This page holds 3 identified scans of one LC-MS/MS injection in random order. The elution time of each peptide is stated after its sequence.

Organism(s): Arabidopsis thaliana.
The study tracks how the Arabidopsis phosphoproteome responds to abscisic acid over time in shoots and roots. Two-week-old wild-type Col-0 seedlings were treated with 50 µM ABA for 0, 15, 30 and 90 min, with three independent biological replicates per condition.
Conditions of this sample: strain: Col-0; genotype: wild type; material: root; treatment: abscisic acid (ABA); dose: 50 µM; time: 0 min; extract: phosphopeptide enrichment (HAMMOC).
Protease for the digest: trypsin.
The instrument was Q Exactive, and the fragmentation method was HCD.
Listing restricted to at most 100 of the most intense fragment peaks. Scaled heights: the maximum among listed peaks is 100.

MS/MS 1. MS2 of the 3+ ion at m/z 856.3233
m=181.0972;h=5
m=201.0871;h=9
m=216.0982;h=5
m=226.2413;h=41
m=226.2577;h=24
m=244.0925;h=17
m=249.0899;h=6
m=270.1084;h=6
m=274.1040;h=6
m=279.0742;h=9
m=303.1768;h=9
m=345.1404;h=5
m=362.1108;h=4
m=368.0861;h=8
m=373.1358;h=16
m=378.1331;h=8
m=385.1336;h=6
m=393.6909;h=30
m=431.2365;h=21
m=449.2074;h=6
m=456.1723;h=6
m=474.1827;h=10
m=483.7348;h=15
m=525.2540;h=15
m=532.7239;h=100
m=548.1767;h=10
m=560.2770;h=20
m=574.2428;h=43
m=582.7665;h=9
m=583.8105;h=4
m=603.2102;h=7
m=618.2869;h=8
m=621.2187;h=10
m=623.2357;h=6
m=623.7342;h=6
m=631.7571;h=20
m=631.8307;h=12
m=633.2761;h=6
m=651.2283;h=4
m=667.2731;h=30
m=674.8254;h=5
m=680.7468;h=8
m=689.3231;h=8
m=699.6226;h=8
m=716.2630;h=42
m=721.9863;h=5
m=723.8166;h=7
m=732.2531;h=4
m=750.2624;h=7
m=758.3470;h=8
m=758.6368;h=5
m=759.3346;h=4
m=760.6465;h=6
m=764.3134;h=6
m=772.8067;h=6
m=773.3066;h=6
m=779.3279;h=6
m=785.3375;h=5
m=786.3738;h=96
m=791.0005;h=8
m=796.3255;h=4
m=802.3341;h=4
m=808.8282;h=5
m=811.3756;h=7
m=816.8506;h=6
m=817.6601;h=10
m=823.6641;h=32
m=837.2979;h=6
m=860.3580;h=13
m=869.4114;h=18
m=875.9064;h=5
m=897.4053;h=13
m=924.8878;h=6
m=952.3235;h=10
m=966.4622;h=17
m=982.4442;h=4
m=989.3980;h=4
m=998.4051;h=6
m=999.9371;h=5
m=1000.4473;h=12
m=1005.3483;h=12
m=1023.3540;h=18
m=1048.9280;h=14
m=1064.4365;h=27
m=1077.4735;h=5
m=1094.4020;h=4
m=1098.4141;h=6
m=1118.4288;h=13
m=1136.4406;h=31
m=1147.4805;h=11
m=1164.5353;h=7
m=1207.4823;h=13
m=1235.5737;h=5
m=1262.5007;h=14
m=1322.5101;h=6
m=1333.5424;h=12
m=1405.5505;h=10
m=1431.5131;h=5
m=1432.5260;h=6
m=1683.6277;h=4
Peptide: GDAETM(+15.99)ESDAIADT(+79.97)PT(+79.97)PEEQQR - 0.99
Assignments: 532.7239 = y8++, 786.3738 = y6, 574.2428 = y9-H3PO4++, 716.2630 = y11++, 823.6641 = p-H3PO4+++, 1136.4406 = b11, 393.6909 = y6++, 667.2731 = y11-H3PO4++, 1064.4365 = y8, 431.2365 = y3, 631.7571 = y10-H3PO4++, 560.2770 = y4, 1023.3540 = b10, 869.4114 = y7-H3PO4, 244.0925 = b3, 966.4622 = y8-H3PO4, 373.1358 = b4, 483.7348 = y8-H3PO4++, 1048.9280 = y18-H3PO4++, 1262.5007 = y10-H3PO4, 1118.4288 = b11-H2O, 860.3580 = y15-H3PO4++, 1207.4823 = b12, 1333.5424 = y11-H3PO4, 1005.3483 = b10-H2O, 1147.4805 = y9-H3PO4, 952.3235 = b9, 1405.5505 = b14-H3PO4, 474.1827 = b5, 621.2187 = b6, 303.1768 = y2, 201.0871 = internal AE, 279.0742 = internal T(+79.97)P, 368.0861 = internal ADT(+79.97), 680.7468 = y10++, 378.1331 = internal ETM(+15.99), 689.3231 = y5, 723.8166 = y12-H3PO4++, 603.2102 = b6-H2O, 750.2624 = b7, 773.3066 = y12++ isotope, 998.4051 = y17-H3PO4++, 456.1723 = b5-H2O, 816.8506 = y14-H3PO4++, 924.8878 = y16-H3PO4++, 837.2979 = b8, 772.8067 = y12++, 1322.5101 = b13, 1432.5260 = y11 isotope, 623.7342 = y9++ isotope, 274.1040 = internal SDA, 623.2357 = y9++, 249.0899 = internal TM(+15.99), 345.1404 = a4, 1431.5131 = y11, 216.0982 = a3, 759.3346 = y13-H3PO4++, 1683.6277 = b16-H3PO4, 732.2531 = b7-H2O
RT: 44.4 min

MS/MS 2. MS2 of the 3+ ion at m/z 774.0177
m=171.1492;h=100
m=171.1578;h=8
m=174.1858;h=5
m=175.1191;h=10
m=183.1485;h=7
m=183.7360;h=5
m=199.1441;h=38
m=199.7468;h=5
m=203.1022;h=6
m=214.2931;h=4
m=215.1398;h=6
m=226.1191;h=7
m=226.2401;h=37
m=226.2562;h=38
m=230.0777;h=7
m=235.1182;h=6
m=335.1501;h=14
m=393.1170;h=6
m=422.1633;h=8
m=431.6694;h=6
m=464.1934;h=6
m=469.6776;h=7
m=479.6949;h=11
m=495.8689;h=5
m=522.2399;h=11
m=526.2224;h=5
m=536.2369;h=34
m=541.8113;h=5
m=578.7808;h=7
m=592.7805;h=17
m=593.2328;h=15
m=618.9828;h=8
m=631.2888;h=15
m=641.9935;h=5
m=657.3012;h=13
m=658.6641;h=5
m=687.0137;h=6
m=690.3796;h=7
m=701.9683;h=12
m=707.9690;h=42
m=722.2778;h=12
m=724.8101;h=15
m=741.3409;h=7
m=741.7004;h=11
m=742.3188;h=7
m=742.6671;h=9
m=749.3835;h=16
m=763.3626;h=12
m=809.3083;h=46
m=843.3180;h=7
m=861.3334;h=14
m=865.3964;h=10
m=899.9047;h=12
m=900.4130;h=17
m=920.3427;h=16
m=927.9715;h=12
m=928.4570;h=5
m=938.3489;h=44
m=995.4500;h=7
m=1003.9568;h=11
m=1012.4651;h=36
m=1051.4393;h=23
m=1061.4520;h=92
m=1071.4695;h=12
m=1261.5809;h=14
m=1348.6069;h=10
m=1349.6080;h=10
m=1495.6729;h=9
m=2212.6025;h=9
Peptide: VVPQS(+79.97)PHFSPLLESEEEC(+57.02)R - 0.99
Assignments: 171.1492 = a2, 1061.4520 = y17++, 809.3083 = y6, 938.3489 = y7, 707.9690 = y17+++, 199.1441 = b2, 1012.4651 = y17-H3PO4++, 1051.4393 = y8, 900.4130 = y15-H3PO4++ isotope, 920.3427 = y7-H2O, 593.2328 = y4, 631.2888 = y10++, 1261.5809 = y10, 335.1501 = y2, 722.2778 = y5, 899.9047 = y15-H3PO4++, 1349.6080 = y11 isotope, 865.3964 = y14++, 1348.6069 = y11, 175.1191 = y1, 1495.6729 = y12, 226.1191 = internal PQ, 469.6776 = y7++, 235.1182 = internal PH, 393.1170 = internal PQS(+79.97), 464.1934 = y3, 526.2224 = y8++
RT: 83.6 min

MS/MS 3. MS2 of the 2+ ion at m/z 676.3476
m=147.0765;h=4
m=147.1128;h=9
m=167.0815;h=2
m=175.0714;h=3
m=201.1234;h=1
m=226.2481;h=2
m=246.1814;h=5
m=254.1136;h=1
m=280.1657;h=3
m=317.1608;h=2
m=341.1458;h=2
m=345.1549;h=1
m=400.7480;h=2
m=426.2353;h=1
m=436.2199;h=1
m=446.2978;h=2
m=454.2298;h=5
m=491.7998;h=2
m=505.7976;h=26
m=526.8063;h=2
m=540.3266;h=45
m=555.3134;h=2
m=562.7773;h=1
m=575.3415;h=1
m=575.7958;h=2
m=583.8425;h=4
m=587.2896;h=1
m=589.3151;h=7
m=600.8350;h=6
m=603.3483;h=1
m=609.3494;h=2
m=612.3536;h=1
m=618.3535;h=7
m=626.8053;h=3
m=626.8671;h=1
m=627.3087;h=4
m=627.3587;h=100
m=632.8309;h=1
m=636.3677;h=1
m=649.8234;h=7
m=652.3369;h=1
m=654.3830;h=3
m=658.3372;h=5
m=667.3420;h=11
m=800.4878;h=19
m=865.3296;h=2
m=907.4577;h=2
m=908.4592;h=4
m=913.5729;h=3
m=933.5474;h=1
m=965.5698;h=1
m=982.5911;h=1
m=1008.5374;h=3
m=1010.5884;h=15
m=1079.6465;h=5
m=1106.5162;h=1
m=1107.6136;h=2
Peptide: SSPS(+79.97)LPKETVVK - 0.99
Assignments: 627.3587 = p-H3PO4++, 540.3266 = y10-H3PO4++, 800.4878 = y7, 667.3420 = p-H2O++, 147.1128 = y1, 589.3151 = y10++, 1079.6465 = y10-H3PO4, 246.1814 = y2, 454.2298 = b5-H3PO4, 147.0765 = a2, 583.8425 = y11-H3PO4++, 654.3830 = internal PKETVV, 175.0714 = b2, 913.5729 = y8, 1008.5374 = b10-H3PO4, 1107.6136 = b11-H3PO4, 400.7480 = y7++, 341.1458 = b4-H3PO4, 555.3134 = internal PKETV, 446.2978 = y4, 491.7998 = y9-H3PO4++, 254.1136 = b3-H2O, 575.3415 = y5, 632.8309 = y11++, 982.5911 = y9-H3PO4, 1106.5162 = b10, 201.1234 = internal TV
RT: 49.8 min